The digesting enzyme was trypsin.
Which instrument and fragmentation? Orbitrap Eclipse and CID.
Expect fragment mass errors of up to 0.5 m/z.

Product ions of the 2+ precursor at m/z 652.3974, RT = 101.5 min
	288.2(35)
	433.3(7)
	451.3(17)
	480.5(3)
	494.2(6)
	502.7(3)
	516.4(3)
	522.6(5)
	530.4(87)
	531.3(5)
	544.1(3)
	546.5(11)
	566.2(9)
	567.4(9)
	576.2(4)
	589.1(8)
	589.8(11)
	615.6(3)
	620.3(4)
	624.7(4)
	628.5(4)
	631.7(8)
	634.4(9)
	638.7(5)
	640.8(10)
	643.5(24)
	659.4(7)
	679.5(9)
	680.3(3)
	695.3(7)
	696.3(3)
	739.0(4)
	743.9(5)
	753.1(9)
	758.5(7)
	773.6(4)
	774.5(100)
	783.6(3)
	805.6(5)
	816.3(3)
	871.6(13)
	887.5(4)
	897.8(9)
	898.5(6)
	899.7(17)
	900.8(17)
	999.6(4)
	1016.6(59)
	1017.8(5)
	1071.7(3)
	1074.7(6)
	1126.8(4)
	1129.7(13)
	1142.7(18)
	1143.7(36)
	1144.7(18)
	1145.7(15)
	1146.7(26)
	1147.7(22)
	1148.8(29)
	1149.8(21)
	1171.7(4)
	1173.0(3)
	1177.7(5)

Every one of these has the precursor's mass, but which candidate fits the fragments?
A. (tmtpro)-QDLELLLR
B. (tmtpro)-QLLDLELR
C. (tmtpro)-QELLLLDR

Answer: B
Matching the b and y ions to the spectrum gives 6 for A, 11 for B and 4 for C.

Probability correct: 99%
Assigned peaks:
774.5: b4
530.4: y4
1016.6: b6
288.2: y2
643.5: precursor-H2O²⁺
871.6: y7
1129.7: b7
546.5: b2
659.4: b3
758.5: y6
433.3: b1
1017.8: b6 13C
531.3: y4 13C
887.5: b5
999.6: b6-NH3